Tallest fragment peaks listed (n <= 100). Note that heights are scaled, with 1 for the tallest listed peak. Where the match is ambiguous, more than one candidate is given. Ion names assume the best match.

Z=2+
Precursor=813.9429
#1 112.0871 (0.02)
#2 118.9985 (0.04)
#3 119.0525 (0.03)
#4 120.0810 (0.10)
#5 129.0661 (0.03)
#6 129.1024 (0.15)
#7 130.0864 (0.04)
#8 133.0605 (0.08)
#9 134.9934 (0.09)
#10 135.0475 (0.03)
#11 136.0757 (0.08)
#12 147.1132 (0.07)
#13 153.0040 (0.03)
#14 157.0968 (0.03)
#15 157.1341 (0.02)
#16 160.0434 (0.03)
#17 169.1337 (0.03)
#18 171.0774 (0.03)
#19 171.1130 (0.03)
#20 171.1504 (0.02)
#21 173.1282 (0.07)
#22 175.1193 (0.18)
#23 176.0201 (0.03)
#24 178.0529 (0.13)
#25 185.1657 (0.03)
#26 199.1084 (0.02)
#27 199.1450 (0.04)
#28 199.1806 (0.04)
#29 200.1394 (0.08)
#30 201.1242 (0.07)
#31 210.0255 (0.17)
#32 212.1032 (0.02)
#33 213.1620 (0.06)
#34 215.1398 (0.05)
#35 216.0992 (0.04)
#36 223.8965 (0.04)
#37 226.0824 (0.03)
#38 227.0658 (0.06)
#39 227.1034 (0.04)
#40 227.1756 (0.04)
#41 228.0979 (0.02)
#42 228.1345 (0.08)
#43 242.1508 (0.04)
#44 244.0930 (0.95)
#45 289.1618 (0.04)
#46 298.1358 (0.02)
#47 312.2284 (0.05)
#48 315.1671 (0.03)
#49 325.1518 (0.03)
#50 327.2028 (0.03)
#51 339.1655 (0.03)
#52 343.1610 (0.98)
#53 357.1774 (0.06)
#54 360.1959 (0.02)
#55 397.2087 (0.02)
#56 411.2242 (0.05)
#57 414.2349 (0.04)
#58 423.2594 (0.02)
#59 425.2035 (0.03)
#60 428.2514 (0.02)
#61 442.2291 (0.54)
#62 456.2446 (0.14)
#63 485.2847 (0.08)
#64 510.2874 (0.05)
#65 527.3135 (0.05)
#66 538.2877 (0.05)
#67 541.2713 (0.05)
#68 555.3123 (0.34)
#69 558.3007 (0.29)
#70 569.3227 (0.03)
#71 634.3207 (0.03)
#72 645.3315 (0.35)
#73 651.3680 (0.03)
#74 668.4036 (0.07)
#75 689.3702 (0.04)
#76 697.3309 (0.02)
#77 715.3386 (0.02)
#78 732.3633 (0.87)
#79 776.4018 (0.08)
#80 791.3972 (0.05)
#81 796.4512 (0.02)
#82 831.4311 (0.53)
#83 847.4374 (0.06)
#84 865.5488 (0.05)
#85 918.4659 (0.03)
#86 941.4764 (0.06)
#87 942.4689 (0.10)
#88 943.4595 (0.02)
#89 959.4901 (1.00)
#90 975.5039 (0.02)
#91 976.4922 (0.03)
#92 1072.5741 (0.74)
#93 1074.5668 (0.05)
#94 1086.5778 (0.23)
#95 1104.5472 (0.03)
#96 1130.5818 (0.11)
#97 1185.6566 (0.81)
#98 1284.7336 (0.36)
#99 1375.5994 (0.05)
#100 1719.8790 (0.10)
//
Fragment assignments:
175.1193 y1 +R
289.1618 y2 +N
360.1959 y3 +A
558.3007 y5 +PT
645.3315 y6 +S
732.3633 y7 +S
831.4311 y8 +V
959.4901 y9 +Q
1072.5741 y10 +I
1185.6566 y11 +L
1284.7336 y12 +V
244.0930 b2 +DQ
343.1610 b3 +V
442.2291 b4 +V
555.3123 b5 +L
668.4036 b6 +I
796.4512 b7 +Q
541.2713 y5-NH3
715.3386 y7-NH3
941.4764 y9-H2O
942.4689 y9-NH3
226.0824 b2-H2O
227.0658 b2-NH3
325.1518 b3-H2O
425.2035 b4-NH3
538.2877 b5-NH3
651.3680 b6-NH3
216.0992 a2
315.1671 a3
414.2349 a4
171.1130 PT-CO internal
171.1504 VV-CO internal
199.1084 PT internal
199.1450 VV internal
199.1806 LI-CO internal
200.1394 QV-CO internal
227.1756 LI internal
228.1345 QV internal
242.1508 IQ internal
312.2284 VVL internal
327.2028 QVV internal
357.1774 SPTA internal
428.2514 IQVS internal
112.0871 imm R-NH3
Candidate peptides: {"DQVVLIQVSSPTANR": 0.99}
Modified residues: none
Calculated mass: 1625.8737 Da
Mass error: -1.5 ppm
Bonds covered: 12 of 14
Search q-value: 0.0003
From protein: Trehalose-phosphatase (TPS2, P31688)
Observed mass: 1625.871 Da
Residues the ladder does not order: D1-Q2, P11-T12

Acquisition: The study's record names Chlamydomonas reinhardtii and Saccharomyces cerevisiae. Yeast grown in full glucose medium, glass-bead lysis, GFP-Trap pull-down, on-bead trypsin digest, C18 stage tips; 30 cm C18 column, 90 min gradient, Q Exactive HF, data-dependent top15 HCD. The sample: material: cell lysate; medium: full medium with 2% glucose; extract: GFP-Trap co-immunoprecipitation, on-bead tryptic digest. Protein cleavage by trypsin. Acquired on Q Exactive HF. Fragment m/z values are singly charged equivalents where a charge could be assigned, and as recorded otherwise.